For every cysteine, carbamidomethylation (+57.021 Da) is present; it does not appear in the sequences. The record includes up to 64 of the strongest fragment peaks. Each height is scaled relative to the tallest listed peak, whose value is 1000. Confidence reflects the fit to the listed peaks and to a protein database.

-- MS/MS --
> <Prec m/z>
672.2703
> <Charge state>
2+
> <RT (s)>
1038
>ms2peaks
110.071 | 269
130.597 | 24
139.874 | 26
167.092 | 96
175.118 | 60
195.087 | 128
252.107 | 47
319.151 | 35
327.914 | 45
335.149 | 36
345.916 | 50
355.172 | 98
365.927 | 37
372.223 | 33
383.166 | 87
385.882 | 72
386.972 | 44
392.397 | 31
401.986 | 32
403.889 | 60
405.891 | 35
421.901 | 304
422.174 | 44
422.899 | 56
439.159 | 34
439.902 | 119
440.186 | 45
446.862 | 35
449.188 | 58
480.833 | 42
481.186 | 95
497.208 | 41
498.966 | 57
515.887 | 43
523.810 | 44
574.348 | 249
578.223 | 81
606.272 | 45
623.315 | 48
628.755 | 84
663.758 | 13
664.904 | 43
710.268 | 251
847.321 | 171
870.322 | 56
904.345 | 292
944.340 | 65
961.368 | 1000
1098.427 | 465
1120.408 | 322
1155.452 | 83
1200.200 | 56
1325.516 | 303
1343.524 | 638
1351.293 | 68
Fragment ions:
y1 +R	175.118
y2 +C	335.149
y3 +N	449.188
y5 +CT	710.268
y6 +H	847.321
y7 +G	904.345
y8 +G	961.368
y8 2+	481.186
y9 +H	1098.427
y10 +G	1155.452
y10 2+	578.223
y11 2+ +T	628.755
b4	383.166
b5 +G	440.186
b6 +G	497.208
y8-NH3	944.340
b5-H2O	422.174
a4	355.172
prec-NH3 2+	663.758
prec	1343.524
internal GH-CO	167.092
internal GH	195.087
internal GHG	252.107
immonium H	110.071
Hits: {"STGHGGHCTNCR": "99%"}
Modified residues: only the fixed ones | Bonds covered: 10 of 11 | Order taken from the database: C8-T9

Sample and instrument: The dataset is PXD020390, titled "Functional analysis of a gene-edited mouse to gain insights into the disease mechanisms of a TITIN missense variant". The sample material stems from Mus musculus. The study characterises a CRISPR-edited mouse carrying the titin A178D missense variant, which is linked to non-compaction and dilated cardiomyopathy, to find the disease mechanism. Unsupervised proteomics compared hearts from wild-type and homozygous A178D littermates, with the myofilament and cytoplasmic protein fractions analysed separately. Protein digestion was performed with trypsin. Data acquired on Q Exactive.